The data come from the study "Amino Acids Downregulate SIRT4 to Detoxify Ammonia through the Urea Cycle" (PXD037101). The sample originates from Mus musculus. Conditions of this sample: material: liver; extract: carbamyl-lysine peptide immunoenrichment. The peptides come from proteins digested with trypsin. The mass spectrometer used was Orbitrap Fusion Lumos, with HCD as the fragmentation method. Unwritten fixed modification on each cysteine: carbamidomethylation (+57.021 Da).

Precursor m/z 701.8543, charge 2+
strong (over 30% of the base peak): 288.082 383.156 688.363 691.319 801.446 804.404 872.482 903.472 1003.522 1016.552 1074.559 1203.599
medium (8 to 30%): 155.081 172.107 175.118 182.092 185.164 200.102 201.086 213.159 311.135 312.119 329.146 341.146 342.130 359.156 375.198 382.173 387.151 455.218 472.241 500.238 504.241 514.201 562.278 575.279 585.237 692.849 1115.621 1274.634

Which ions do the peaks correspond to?
  175.118 y1 +R
  375.198 y3 +AE
  504.241 y4 +E
  575.279 y5 +A
  688.363 y6 +L
  801.446 y7 +L
  872.482 y8 +A
  1003.522 y9 +M
  1074.559 y10 +A
  1203.599 y11 +E
  1274.634 y12 +A
  200.102 b2 +QA
  329.146 b3 +E
  182.092 b2-H2O
  311.135 b3-H2O
  312.119 b3-NH3
  382.173 b4-H2O
  383.156 b4-NH3
  514.201 b5-NH3
  585.237 b6-NH3
  172.107 a2
  692.849 prec-H2O++
  201.086 int AE

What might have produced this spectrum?
QAEAMALLAEAER
Confidence: secure